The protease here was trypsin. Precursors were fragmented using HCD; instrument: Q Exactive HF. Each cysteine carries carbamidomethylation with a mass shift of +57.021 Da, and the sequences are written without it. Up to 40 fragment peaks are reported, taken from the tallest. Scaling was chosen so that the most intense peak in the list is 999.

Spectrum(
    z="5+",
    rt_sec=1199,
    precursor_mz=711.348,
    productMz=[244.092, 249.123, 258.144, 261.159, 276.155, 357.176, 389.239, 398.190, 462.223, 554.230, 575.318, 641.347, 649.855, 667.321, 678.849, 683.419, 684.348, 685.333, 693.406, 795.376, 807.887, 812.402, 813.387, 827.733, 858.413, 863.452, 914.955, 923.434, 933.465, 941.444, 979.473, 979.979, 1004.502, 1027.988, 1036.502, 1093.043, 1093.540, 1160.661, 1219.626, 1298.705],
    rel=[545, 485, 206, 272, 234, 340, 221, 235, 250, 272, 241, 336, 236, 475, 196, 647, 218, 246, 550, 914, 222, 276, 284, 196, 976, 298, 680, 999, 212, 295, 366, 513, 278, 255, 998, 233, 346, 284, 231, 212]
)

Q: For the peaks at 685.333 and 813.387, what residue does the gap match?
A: Spacing 128.054 -> glutamine (Q), residue mass 128.059.

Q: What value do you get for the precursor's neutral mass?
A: In daltons, 3551.704, from (m/z − 1.00728) × 5.

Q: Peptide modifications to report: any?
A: No, none to report.

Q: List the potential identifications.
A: EFASHLQQLQDALNELTEEHSKATQEWLEK (near certain)

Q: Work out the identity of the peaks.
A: b8-H2O at 923.43, y17(2+) at 1036.50, y14(2+) at 858.41, b7-H2O at 795.38, y15(2+) at 914.96, internal QD at 244.09, y16(2+)+i at 979.98, a2 at 249.12, b6-H2O at 667.32, y16(2+) at 979.47, y18(2+)+i at 1093.54, internal LQD at 357.18, b8 at 941.44, b7 at 813.39, y8 at 1004.50, b5-H2O at 554.23, y17-NH3(2+) at 1027.99, b8-H2O(2+) at 462.22, b6 at 685.33, y4 at 575.32, b7-H2O(2+) at 398.19, y2 at 276.16, y18(2+) at 1093.04, y10 at 1219.63, y13(2+) at 807.89, y3 at 389.24, y7 at 933.47, y2-H2O at 258.14, y11(2+) at 678.85

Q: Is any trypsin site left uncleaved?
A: n = 1; after K22.

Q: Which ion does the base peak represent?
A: m/z 923.434 = b8-H2O; the first 8 residues (EFASHLQQ), charge 1+ after loss of water.